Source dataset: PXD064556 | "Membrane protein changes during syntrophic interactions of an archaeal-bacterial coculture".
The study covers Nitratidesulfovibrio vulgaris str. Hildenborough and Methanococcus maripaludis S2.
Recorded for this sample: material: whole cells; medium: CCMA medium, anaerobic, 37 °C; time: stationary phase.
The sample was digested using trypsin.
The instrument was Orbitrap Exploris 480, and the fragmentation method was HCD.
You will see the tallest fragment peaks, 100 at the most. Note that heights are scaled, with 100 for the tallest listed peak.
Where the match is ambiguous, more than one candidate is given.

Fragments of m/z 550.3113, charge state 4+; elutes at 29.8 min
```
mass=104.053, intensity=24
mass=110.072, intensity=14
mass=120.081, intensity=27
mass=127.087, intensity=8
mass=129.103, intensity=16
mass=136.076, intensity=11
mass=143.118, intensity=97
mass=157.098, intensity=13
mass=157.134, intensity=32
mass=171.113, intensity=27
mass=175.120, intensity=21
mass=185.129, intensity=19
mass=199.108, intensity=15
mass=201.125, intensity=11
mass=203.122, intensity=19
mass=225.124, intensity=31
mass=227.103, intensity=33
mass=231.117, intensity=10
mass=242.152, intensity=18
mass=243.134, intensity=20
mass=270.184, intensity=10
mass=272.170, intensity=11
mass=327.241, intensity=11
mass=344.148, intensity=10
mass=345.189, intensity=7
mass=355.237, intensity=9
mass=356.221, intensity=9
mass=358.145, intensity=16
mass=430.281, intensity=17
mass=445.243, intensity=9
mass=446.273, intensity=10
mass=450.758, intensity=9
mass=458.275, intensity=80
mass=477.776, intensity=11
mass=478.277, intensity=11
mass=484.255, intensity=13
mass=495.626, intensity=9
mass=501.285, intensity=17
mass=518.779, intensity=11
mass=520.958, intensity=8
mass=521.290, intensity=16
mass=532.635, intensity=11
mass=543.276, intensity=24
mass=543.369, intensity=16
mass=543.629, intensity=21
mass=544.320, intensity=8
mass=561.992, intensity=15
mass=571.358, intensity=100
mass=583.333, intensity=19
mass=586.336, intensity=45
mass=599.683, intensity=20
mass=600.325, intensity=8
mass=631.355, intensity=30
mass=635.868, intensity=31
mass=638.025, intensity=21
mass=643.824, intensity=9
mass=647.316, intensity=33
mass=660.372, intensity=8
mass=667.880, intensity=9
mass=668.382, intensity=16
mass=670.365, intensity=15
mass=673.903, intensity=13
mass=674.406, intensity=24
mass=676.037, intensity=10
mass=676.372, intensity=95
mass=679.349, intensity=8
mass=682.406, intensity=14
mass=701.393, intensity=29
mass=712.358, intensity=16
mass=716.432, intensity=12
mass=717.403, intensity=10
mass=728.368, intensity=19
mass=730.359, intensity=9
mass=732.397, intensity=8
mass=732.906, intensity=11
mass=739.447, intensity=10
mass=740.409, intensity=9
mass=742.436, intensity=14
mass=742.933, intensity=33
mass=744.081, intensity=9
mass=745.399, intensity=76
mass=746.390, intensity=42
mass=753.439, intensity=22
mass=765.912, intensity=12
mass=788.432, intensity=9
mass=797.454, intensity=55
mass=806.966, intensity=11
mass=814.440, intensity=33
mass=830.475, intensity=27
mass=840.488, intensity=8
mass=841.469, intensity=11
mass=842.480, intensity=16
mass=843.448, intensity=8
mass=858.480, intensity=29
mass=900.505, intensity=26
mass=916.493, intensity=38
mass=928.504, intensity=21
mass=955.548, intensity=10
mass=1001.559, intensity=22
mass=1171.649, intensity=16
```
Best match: RSTILPEMVGLTFAVHNGKK
Estimated probability: 0.99
Mods: none
Precursor error: +5.4 ppm
Matched intensity: 33%
Backbone bonds with an ion: 13 of 19
Precursor neutral mass: 2197.216 Da
Order not fixed by the main ion series: R1-T3, G10-L11, N17-K20
Peak annotations:
m/z 571.358: b5
m/z 458.275: b4
m/z 797.454: b7
m/z 586.336: y11++
m/z 814.440: y15++
m/z 635.868: y12++
m/z 701.393: y13++
m/z 120.081: imm F
m/z 900.505: y8
m/z 104.053: imm M
m/z 1001.559: y9
m/z 753.439: y7
m/z 928.504: b8
m/z 583.333: y5
m/z 501.285: y9++
m/z 430.281: a4
m/z 129.103: y1-H2O
m/z 1171.649: y11
m/z 358.145: int PEM
m/z 682.406: y6
m/z 110.072: imm H
m/z 765.912: y14++
m/z 270.184: int VGL
m/z 446.273: y4
m/z 450.758: y8++
m/z 345.189: b3